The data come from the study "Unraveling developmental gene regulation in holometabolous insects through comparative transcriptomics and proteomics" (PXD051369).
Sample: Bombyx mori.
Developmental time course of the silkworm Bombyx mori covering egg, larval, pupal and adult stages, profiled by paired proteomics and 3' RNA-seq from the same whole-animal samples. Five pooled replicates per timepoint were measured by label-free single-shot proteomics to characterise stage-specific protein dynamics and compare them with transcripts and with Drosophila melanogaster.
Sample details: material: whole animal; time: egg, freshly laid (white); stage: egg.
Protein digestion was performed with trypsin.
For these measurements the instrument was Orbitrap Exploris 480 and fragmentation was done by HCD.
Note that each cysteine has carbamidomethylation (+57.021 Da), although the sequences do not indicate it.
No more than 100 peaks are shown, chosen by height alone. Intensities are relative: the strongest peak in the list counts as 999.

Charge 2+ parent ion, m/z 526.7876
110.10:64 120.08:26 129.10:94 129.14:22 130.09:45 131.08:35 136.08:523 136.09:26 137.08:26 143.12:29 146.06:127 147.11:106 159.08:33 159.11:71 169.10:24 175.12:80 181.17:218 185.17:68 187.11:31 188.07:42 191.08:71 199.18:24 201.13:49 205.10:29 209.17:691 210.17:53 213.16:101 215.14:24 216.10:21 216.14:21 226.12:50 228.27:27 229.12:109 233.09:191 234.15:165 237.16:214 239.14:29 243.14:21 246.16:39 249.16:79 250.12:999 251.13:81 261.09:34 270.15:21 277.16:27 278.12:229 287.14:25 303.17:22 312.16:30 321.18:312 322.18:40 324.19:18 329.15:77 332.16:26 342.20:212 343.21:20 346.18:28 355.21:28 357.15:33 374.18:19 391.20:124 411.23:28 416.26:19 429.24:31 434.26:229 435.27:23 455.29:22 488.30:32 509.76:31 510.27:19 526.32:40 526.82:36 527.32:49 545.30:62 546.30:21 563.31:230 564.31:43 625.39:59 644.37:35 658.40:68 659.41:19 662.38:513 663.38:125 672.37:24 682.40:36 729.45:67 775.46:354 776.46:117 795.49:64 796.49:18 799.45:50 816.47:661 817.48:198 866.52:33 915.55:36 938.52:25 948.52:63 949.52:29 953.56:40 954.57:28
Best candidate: NYIVEISSK
Posterior probability: 0.99
Mods: none; Calculated mass: 1051.5550 Da; Error: +5.4 ppm; Measured neutral mass: 1051.561 Da; Stretches of unproven order: none
Fragment ions: 147.11 = y1, 234.15 = y2, 321.18 = y3, 434.26 = y4, 563.31 = y5, 662.38 = y6, 775.46 = y7, 938.52 = y8, 278.12 = b2, 391.20 = b3, 129.10 = y1-H2O, 130.09 = y1-NH3, 216.14 = y2-H2O, 303.17 = y3-H2O, 416.26 = y4-H2O, 545.30 = y5-H2O, 644.37 = y6-H2O, 261.09 = b2-NH3, 250.12 = a2, 185.17 = int. IV-CO, 201.13 = int. IS, 213.16 = int. IV, 229.12 = int. VE, 249.16 = int. YI-CO, 277.16 = int. YI, 324.19 = int. IVE-H2O, 342.20 = int. IVE, 455.29 = int. IVEI, 136.08 = imm Y, 137.08 = imm Y iso1, 322.18 = y3 iso1, 343.21 = int. IVE iso1, 435.27 = y4 iso1, 564.31 = y5 iso1, 663.38 = y6 iso1, 776.46 = y7 iso1